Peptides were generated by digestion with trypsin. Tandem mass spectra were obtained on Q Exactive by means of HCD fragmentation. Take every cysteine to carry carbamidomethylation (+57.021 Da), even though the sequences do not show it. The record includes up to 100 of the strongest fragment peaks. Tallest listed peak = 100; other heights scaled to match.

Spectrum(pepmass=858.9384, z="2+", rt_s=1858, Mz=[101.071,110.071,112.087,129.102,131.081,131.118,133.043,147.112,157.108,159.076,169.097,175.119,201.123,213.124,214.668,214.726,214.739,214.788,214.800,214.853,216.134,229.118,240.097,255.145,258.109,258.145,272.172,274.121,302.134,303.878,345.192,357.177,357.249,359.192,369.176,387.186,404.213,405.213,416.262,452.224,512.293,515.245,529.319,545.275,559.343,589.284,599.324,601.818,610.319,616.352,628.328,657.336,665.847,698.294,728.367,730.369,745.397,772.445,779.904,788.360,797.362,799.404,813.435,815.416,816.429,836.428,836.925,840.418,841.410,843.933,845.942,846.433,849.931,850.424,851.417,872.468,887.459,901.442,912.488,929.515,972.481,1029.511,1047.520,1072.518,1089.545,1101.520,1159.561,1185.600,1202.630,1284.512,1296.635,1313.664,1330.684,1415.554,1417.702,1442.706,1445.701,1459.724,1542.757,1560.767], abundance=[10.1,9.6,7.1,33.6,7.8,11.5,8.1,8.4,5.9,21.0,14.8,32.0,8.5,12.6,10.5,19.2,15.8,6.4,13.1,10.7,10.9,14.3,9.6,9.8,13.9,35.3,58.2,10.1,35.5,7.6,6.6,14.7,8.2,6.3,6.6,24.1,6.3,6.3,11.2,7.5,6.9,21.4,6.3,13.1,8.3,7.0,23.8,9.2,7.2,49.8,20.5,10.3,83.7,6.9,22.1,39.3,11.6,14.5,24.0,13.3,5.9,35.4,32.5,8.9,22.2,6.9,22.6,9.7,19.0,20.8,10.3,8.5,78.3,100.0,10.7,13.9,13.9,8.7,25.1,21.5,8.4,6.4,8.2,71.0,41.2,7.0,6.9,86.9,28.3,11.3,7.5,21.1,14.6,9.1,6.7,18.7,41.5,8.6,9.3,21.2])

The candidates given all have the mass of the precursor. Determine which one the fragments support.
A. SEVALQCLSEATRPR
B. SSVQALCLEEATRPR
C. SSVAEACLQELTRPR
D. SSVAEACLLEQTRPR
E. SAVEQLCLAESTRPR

Choice E (SAVEQLCLAESTRPR).

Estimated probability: 0.99
Interpreted peaks: prec-NH3^2 at 850.424, y(10)-NH3 at 1185.600, y(11)^2 at 665.847, prec-H2O^2 at 849.931, y(9)-NH3 at 1072.518, y(2) at 272.172, y(5) at 616.352, b(13) at 1445.701, y(9) at 1089.545, y(12)^2 at 730.369, y(7)-NH3 at 799.404, b(3) at 258.145, y(1) at 175.119, y(10) at 1202.630, y(8)-NH3 at 912.488, b(4) at 387.186, y(13)^2 at 779.904, y(5)-NH3 at 599.324, y(7) at 816.429, y(6)-NH3 at 728.367, y(8) at 929.515, b(5) at 515.245, y(11)-NH3 at 1313.664, b(2) at 159.076, b(6) at 628.328, y(12)-NH3 at 1442.706, internal-VEQ at 357.177, y(11) at 1330.684, internal-VE at 229.118, internal-EQ at 258.109, b(7) at 788.360, y(9)^2 at 545.275, y(6) at 745.397, y(11)-NH3^2 at 657.336, internal-LC at 274.121, immonium Q at 101.071, y(2)-NH3 at 255.145, internal-EQ-H2O at 240.097, b(14) at 1542.757, y(10)^2 at 601.818, y(14)^2 at 815.416, b(8) at 901.442, y(12) at 1459.724, internal-VE-CO at 201.123, b(9) at 972.481, immonium C(cam) at 133.043, a(2) at 131.081, b(6)-H2O at 610.319, immonium R-NH3 at 112.087, b(10) at 1101.520, y(4)-NH3 at 512.293, a(13) at 1417.702, b(4)-H2O at 369.176, a(4) at 359.192, y(4) at 529.319, y(1)-H2O at 157.108
Further peaks fit a co-eluting peptide: FGLSKPSEPSEPTITK (2+, m/z 859.45): y(1) at 147.112, b(4) at 405.213, y(5) at 559.343, b(8) at 846.433, y(8) at 872.468, b(11) at 1159.561